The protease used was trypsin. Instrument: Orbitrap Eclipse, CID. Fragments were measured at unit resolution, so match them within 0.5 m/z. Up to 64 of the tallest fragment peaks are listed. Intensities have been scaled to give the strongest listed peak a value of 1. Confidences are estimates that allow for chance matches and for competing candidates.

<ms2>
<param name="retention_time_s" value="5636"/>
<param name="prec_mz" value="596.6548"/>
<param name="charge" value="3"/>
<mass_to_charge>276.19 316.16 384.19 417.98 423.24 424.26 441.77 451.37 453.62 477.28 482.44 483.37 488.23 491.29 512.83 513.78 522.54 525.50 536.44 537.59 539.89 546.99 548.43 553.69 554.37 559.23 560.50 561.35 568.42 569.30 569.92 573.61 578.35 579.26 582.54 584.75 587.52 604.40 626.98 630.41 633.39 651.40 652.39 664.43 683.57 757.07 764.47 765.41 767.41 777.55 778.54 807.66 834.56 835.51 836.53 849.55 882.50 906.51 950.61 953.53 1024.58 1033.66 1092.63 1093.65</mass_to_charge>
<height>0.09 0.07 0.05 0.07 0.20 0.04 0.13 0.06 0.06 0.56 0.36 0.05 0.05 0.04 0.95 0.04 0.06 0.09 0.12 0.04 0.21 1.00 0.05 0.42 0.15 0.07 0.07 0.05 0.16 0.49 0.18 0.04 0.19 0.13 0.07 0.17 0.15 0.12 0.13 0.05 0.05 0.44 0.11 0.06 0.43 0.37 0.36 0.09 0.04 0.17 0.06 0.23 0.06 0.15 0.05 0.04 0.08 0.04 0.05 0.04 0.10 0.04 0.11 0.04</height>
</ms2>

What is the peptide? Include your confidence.
[TMTpro]-GEIYDAAIDLFTR 0.99

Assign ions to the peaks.
276.19: y2
423.24: y3
536.44: y4
651.40: y5
764.47: y6
835.51: y7
906.51: y8
491.29: b2
604.40: b3
767.41: b4
882.50: b5
441.77: b5 2+
953.53: b6
477.28: b6 2+
1024.58: b7
512.83: b7 2+
569.30: b8 2+
626.98: b9 2+
683.57: b10 2+
757.07: b11 2+
807.66: b12 2+
633.39: y5-H2O
424.26: y3 M+1
537.59: y4 M+1
652.39: y5 M+1
765.41: y6 M+1
836.53: y7 M+1